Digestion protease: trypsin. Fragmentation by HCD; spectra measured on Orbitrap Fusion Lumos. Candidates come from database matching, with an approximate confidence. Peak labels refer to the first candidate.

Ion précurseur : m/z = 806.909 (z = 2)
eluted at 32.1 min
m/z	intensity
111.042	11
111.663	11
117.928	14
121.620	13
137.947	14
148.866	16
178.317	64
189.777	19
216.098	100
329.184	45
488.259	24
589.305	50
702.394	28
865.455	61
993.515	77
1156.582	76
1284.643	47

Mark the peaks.
y4 488.259, y5 589.305, y6 702.394, y7 865.455, y8 993.515, y9 1156.582, y10 1284.643, b2 216.098, b3 329.184

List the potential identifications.
TNLQYQYLTQQGR (firm)

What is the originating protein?
YTH domain-containing protein ECT3 (ECT3, F4K1Z0), residues 120 to 132; the same sequence is also encoded elsewhere (other genes: 4).

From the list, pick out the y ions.
y4, y5, y6, y7, y8, y9 and y10.